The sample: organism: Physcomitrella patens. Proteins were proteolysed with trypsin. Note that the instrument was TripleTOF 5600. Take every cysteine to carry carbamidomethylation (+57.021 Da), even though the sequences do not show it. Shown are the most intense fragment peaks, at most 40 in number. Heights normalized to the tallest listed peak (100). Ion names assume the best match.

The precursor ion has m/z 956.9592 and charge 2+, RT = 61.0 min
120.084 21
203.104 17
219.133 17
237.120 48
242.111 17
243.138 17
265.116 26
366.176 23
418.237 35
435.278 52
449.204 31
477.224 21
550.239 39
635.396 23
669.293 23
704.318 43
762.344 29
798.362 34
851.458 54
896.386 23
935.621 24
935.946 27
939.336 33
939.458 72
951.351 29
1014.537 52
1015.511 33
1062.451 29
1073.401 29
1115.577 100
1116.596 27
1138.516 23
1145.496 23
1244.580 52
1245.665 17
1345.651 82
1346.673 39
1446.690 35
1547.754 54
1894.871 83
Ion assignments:
* 435.278 = y3
* 635.396 = y5
* 851.458 = y7
* 1014.537 = y8
* 1115.577 = y9
* 1345.651 = y11
* 1446.690 = y12
* 1547.754 = y13
* 265.116 = b2
* 798.362 = b7
* 1062.451 = b9
* 418.237 = y3-NH3
* 449.204 = b4-H2O
* 1145.496 = b10-H2O
* 237.120 = a2
Peptide matches:
- TYTTTTETYTDTVIFR, probability 99%
Modifications: none; Elemental formula: C85H129N19O31; Error: -3.3 ppm; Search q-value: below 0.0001; Observed mass: 1911.904 Da; Order not shown by the fragments: T1-Y2, T6-E7, T10-D11, T12-V13, I14-R16